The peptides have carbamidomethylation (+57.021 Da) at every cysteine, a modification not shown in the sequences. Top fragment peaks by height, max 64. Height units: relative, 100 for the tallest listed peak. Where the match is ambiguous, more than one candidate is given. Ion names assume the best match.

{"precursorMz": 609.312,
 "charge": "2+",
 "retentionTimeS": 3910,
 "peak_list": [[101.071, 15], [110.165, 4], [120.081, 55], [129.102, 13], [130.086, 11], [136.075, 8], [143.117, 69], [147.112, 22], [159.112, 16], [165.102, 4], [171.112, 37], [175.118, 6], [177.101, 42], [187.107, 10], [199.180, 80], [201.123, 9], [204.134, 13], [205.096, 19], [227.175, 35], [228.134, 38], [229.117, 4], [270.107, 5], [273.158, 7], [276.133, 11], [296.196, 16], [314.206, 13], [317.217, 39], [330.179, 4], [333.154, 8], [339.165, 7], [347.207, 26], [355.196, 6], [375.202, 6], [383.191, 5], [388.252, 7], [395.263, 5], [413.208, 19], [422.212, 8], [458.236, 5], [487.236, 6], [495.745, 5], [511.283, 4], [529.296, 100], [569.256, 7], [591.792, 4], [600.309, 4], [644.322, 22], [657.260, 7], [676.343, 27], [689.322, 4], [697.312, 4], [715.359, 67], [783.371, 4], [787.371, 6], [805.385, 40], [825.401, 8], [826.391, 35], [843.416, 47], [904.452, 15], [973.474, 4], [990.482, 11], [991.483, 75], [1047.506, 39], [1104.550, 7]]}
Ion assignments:
y1 +K	147.112
y3 +GI	317.217
y5 +PD	529.296
y6 +D	644.322
y7 +A	715.359
y8 +Q	843.416
y8 2+	422.212
y9 +F	990.482
y9 2+	495.745
y10 +G	1047.506
b2 +GL	171.112
b3 +G	228.134
b4 +F	375.202
b7 +QAD	689.322
y1-H2O	129.102
y1-NH3	130.086
y5-H2O	511.283
y8-H2O	825.401
y8-NH3	826.391
y8-H2O 2+	413.208
y9-NH3 2+	487.236
a2	143.117
a4	347.207
precursor-H2O 2+	600.309
int(GF-CO)	177.101
int(GF)	205.096
int(PDG)	270.107
int(FQ)	276.133
int(GFQ)	333.154
int(PDGI)	383.191
Imm-Q	101.071
Imm-F	120.081
Peptide call: GLGFQADPDGIK (98%)
PTMs: none
Formula: C54H84N14O18
Intensity explained: 64%
Bonds covered: 8 of 11
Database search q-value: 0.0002
From protein: N-acetyltransferase domain-containing protein (Mp_5g22230, A0AAF6BL20)
Neutral mass: 1216.609 Da

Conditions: Species: Marchantia polymorpha. Conditions of this sample: run type: fraction series; material: thallus with rhizoids; pooled conditions: Tak-1, Tak-2, Mpfer-1, Mpmri-1; extract: strong cation exchange fractionation; fraction: SCX fraction 6. The proteins underwent trypsin digestion. Spectra from Q Exactive Plus, fragmentation method HCD.